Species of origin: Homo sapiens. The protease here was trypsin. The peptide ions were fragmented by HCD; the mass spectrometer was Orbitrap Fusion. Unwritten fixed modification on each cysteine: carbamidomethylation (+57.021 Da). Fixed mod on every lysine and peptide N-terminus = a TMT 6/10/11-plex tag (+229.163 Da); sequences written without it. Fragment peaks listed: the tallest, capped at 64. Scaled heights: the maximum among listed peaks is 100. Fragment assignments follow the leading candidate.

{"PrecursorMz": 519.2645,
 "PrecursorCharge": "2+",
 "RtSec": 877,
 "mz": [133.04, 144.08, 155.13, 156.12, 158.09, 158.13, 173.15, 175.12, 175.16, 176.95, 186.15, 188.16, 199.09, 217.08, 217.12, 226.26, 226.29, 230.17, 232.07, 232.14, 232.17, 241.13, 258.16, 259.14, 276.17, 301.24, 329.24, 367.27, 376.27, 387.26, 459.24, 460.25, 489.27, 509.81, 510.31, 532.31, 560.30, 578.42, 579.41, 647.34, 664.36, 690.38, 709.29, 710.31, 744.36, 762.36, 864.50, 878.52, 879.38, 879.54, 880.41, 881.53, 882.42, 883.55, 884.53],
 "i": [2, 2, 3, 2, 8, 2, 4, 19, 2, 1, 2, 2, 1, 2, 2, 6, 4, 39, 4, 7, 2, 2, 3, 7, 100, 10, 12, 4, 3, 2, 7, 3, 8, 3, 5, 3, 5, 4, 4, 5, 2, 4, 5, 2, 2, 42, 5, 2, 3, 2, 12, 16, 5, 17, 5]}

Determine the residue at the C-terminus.
Arginine, written R.

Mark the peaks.
y1 +R (175.12), y2 +T (276.17), y6 (709.29), b1 +V (329.24), b2 +C (489.27), b3 +A (560.30), b4 +S (647.34), b5 +D (762.36), y1-NH3 (158.09), y2-H2O (258.16), y2-NH3 (259.14), b5-H2O (744.36), a1 (301.24), a3 (532.31), internal DT (217.08), internal CA (232.07), immonium C(cam) (133.04), cleaved tag (230.17)

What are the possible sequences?
1. VCASDTR: confident

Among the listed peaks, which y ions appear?
y1, y2 and y6.

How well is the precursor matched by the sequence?
Since the calculated m/z is 519.2660, the error works out to -2.9 ppm.

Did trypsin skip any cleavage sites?
There are none.